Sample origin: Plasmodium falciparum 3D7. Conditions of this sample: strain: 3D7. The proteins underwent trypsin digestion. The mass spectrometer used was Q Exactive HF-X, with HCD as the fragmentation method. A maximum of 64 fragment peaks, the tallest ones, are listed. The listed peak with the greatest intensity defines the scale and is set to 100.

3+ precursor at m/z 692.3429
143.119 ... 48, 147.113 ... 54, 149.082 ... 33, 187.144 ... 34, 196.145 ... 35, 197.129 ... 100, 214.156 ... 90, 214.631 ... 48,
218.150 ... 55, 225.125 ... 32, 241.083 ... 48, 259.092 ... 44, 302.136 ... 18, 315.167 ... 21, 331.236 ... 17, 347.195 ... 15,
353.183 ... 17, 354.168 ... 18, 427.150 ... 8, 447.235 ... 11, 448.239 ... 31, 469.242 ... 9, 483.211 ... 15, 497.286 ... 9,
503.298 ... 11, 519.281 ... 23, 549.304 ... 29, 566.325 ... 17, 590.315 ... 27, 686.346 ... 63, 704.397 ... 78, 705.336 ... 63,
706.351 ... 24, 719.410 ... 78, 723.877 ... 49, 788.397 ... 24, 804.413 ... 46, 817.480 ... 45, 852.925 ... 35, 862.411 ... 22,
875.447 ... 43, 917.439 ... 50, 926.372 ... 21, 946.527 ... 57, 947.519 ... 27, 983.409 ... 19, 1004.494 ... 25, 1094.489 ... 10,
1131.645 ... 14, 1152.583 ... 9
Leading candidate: QIEEEGEEGKELGSQTIAK - high
Mods: none
Theoretical neutral mass: 2074.0066 Da
Matched intensity: 51%
Cleavages seen: 11 of 18
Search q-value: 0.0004
Protein: Tetratricopeptide repeat protein, putative (PF3D7_1205600, Q8I5Y9)
Taxon: Plasmodium falciparum
Neutral mass: 2074.007 Da
Explained peaks: 214.16 (a2) | 704.40 (y7) | 686.35 (prec-H2O³⁺) | 946.53 (y9) | 218.15 (y2) | 147.11 (y1) | 917.44 (y17²⁺) | 723.88 (y14²⁺) | 241.08 (int EE-H2O) | 817.48 (y8) | 259.09 (int EE) | 852.93 (y16²⁺) | 225.13 (b2-NH3) | 788.40 (y15²⁺) | 315.17 (int EGK) | 926.37 (b8-H2O) | 983.41 (b9-H2O) | 354.17 (b3-NH3) | 331.24 (y3) | 353.18 (b3-H2O) | 566.33 (y11²⁺) | 483.21 (b4-NH3) | 1131.65 (y11)